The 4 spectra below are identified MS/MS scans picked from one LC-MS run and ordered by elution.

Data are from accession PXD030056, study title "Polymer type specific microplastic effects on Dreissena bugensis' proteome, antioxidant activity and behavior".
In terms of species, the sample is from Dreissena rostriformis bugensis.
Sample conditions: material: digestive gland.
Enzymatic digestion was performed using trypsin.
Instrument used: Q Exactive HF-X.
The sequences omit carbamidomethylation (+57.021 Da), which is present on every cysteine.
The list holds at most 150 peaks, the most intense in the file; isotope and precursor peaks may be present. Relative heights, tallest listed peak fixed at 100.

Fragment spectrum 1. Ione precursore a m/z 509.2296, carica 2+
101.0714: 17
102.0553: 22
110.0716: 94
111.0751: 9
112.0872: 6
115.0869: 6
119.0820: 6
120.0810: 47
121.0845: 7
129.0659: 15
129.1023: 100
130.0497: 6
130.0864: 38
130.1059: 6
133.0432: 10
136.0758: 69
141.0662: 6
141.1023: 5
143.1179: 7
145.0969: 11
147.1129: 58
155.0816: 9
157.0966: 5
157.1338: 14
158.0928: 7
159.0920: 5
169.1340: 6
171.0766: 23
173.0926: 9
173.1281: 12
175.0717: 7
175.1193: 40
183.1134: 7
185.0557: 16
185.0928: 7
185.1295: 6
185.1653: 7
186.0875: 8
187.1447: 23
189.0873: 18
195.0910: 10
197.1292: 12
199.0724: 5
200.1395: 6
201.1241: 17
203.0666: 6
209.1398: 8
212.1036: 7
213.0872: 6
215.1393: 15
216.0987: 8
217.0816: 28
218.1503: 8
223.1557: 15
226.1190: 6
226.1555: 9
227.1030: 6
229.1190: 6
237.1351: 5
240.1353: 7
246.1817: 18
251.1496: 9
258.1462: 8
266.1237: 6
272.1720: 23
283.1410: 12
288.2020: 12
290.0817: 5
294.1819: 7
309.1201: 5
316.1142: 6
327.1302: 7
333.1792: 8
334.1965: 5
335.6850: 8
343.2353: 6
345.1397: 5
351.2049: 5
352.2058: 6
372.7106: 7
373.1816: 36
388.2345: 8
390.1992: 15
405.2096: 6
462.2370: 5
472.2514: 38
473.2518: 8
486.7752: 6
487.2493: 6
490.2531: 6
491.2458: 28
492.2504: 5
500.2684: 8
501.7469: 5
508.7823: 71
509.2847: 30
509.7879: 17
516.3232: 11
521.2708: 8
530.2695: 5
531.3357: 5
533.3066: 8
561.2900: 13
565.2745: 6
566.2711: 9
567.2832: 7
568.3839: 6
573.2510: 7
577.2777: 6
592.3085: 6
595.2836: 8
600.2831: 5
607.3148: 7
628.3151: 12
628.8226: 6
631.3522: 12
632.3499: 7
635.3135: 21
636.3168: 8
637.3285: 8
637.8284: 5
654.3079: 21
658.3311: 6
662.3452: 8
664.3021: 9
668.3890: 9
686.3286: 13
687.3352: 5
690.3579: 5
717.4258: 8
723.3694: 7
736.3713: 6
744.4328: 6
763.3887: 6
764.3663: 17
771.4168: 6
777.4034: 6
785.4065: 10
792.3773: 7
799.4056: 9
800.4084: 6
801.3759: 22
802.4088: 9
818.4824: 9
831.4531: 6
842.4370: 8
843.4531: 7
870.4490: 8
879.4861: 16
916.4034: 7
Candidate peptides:
- TDFYTGGEK [0.99]
Monoisotopic mass: 1016.4451 Da
Bonds covered: 7 of 8
Matched peaks: 102.0553 Imm-E | 120.0810 Imm-F | 121.0845 Imm-F 13C | 129.1023 y1-H2O | 130.0864 y1-NH3 | 130.1059 y1-H2O 13C | 136.0758 Imm-Y | 147.1129 y1 | 189.0873 a2 | 199.0724 b2-H2O | 216.0987 TGG internal | 217.0816 b2 | 258.1462 y2-H2O | 333.1792 y3 | 345.1397 TGGE internal | 390.1992 y4 | 491.2458 y5 | 492.2504 y5 13C | 654.3079 y6 | 801.3759 y7 | 916.4034 y8
Probably mixed in: HQETVITALKTER (3+), giving 175.1193 y1 | 266.1237 b2 | 405.2096 y3 | 533.3066 y4 | 595.2836 b5 | 717.4258 y6

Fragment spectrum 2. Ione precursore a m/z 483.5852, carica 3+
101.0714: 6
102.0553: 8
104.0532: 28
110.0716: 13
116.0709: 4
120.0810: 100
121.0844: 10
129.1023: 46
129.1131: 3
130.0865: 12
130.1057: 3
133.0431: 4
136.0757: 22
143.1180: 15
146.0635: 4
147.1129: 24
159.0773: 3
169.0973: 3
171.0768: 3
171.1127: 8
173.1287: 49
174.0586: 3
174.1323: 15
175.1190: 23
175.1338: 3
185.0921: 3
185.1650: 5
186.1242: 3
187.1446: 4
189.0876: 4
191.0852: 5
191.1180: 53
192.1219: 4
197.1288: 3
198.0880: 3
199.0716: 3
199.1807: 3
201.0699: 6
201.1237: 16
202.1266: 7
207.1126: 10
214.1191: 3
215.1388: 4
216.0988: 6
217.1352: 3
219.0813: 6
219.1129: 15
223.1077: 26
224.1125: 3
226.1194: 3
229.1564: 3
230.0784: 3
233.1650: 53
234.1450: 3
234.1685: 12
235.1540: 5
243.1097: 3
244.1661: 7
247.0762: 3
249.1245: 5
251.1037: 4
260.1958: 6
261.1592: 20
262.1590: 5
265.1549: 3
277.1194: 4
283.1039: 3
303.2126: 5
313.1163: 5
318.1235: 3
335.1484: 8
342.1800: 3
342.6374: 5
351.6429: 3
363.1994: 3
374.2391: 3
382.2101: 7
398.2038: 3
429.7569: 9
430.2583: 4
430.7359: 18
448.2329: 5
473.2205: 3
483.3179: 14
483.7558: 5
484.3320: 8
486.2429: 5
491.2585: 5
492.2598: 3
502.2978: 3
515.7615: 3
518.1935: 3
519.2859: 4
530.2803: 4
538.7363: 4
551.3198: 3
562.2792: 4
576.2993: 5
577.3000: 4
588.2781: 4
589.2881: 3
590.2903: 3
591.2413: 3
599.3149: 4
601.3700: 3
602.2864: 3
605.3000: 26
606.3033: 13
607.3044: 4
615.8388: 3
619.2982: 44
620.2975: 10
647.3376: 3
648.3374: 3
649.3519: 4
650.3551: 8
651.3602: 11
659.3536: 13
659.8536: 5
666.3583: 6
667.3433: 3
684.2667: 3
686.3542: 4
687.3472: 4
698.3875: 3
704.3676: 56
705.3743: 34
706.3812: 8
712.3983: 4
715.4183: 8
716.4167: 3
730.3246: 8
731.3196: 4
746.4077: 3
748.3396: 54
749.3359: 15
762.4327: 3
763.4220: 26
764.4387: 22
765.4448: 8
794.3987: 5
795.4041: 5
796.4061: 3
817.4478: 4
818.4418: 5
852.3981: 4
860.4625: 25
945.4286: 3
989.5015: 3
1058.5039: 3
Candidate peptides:
- MSEKDAREEILK [0.90]
Monoisotopic mass: 1447.7341 Da
Bonds covered: 7 of 11
Matched peaks: 102.0553 Imm-E | 104.0532 Imm-M | 129.1023 y1-H2O | 129.1131 Imm-R | 130.0865 y1-NH3 | 130.1057 y1-H2O 13C | 147.1129 y1 | 187.1446 y3++ | 191.0852 a2 | 201.0699 b2-H2O | 219.0813 b2 | 260.1958 y2 | 429.7569 y7++ | 430.2583 y7++ 13C | 538.7363 b9++ | 551.3198 y9++ | 591.2413 b5 | 615.8388 y10++ | 650.3551 y11-H2O++ | 659.3536 y11++ | 659.8536 y11++ 13C
Probably mixed in: MDNTEPPFSEKR (3+), giving 175.1190 y1 | 247.0762 b2 | 303.2126 y2 | 519.2859 y4 | 666.3583 y5 | 860.4625 y7 | 989.5015 y8

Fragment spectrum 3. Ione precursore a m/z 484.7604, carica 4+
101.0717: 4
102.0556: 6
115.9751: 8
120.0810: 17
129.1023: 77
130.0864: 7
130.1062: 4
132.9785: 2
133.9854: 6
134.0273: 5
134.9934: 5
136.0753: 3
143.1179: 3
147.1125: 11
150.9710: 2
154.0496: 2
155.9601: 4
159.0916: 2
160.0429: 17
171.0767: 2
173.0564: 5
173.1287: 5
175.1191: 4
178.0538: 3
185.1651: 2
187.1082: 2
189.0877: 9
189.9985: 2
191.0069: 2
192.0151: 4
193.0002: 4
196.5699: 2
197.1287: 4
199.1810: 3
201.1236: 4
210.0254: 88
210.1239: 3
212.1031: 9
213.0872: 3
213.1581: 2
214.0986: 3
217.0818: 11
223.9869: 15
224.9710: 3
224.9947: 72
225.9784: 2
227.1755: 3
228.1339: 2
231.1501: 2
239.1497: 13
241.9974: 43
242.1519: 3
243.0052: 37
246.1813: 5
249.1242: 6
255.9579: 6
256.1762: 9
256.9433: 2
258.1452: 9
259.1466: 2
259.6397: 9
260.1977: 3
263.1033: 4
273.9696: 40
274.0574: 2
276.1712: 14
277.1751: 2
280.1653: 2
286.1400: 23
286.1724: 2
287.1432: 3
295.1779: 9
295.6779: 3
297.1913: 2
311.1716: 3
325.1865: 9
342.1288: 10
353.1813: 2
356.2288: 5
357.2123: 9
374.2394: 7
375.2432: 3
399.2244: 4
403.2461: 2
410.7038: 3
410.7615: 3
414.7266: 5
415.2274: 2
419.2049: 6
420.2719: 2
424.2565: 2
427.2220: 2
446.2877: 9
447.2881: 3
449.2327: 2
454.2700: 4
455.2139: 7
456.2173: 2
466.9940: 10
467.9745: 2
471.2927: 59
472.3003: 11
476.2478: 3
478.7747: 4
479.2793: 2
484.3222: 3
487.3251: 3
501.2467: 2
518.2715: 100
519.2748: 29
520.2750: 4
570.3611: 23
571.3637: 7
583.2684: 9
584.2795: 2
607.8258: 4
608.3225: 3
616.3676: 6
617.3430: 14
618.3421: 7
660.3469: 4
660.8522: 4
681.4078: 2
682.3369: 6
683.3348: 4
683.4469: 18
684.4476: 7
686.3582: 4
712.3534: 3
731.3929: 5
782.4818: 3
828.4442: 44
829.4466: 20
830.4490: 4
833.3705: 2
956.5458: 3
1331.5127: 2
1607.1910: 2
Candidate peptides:
- VRFDVSEFKPDEIQVK [0.99]
Monoisotopic mass: 1935.0102 Da
Bonds covered: 12 of 15
Matched peaks: 101.0717 Imm-Q | 102.0556 Imm-E | 120.0810 b2-NH3++ | 129.1023 y1-H2O | 130.0864 y1-NH3 | 130.1062 y1-H2O 13C | 147.1125 y1 | 239.1497 b2-NH3 | 246.1813 y2 | 256.1762 b2 | 259.6397 b4++ | 342.1288 PDE internal | 356.2288 y3-H2O | 357.2123 y3-NH3 | 374.2394 y3 | 375.2432 y3 13C | 403.2461 b3 | 414.7266 y7++ | 415.2274 y7++ 13C | 419.2049 RFD internal | 455.2139 PDEI internal | 456.2173 PDEI internal 13C | 478.7747 y8++ | 479.2793 y8++ 13C | 487.3251 y4 | 501.2467 b4-NH3 | 518.2715 b4 | 519.2748 b4 13C | 520.2750 b4 13C2 | 583.2684 PDEIQ internal | 607.8258 y10-H2O++ | 608.3225 y10-H2O++ 13C | 616.3676 y5 | 617.3430 b5 | 618.3421 b5 13C | 660.3469 y11++ | 660.8522 y11++ 13C | 682.3369 PDEIQV internal | 683.3348 PDEIQV internal 13C | 686.3582 b6-H2O | 731.3929 y6 | 828.4442 y7 | 829.4466 y7 13C | 830.4490 y7 13C2 | 956.5458 y8

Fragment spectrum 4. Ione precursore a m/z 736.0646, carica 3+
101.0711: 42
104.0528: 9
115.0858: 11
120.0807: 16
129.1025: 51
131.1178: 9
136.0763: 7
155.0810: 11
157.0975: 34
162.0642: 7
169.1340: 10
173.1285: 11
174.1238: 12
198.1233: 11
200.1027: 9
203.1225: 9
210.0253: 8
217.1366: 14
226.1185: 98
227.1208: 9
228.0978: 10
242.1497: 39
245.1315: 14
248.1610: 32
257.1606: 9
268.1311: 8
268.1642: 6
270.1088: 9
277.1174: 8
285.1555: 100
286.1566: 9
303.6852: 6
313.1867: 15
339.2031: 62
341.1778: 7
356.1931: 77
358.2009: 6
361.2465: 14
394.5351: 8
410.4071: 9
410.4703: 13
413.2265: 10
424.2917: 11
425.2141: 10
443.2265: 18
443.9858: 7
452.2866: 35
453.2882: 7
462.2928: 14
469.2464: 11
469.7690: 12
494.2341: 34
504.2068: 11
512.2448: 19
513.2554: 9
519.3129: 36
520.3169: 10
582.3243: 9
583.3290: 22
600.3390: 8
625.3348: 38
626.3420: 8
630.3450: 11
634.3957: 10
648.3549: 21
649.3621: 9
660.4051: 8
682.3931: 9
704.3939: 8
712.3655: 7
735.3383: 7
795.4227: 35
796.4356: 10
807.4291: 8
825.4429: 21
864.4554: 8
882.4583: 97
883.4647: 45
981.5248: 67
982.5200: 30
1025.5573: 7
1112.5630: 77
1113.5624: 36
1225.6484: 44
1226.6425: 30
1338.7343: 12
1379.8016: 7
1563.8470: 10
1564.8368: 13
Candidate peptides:
- LQASSIPQIIM[+15.9949]VNFEGTITK [0.99]
Monoisotopic mass: 2205.1715 Da
Bonds covered: 10 of 19
Matched peaks: 101.0711 Imm-Q | 104.0528 Imm-M | 120.0807 Imm-F | 129.1025 y1-H2O | 242.1497 b2 | 248.1610 y2 | 313.1867 b3 | 361.2465 y3 | 462.2928 y4 | 469.2464 b5-H2O | 519.3129 y5 | 520.3169 y5 13C | 582.3243 b6-H2O | 600.3390 b6 | 630.3450 y6-H2O | 648.3549 y6 | 649.3621 y6 13C | 795.4227 y7 | 807.4291 b8-H2O | 825.4429 b8